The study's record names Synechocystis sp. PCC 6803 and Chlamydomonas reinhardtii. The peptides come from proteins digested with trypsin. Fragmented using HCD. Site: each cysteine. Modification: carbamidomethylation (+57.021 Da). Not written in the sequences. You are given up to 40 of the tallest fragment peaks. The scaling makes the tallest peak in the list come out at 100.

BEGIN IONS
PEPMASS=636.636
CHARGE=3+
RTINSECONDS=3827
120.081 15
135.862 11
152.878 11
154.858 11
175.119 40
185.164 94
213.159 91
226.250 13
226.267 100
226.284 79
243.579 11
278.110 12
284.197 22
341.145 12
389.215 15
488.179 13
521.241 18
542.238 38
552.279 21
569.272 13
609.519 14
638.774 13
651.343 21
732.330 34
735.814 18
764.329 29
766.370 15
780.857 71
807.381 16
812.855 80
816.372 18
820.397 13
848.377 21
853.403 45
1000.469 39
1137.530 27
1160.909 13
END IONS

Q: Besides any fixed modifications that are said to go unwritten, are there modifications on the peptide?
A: Yes. Present: oxidation on M8.

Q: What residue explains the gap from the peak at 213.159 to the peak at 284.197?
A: gap=71.038; residue=alanine (A); residue mass=71.037

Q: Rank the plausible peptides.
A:
- VLAPGGEM(+15.99)HFSDVYVDR - 0.99

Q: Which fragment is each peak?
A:
  175.119 y1
  389.215 y3
  552.279 y4
  651.343 y5
  766.370 y6
  853.403 y7
  1000.469 y8
  1137.530 y9
  569.272 y9(2+)
  735.814 y12(2+)
  764.329 y13(2+)
  812.855 y14(2+)
  542.238 y14(3+)
  848.377 y15(2+)
  213.159 b2
  284.197 b3
  732.330 y13-64(2+)
  780.857 y14-64(2+)
  816.372 y15-64(2+)
  185.164 a2
  341.145 internal PGGE
  488.179 internal PGGEM(+15.99)
  120.081 imm F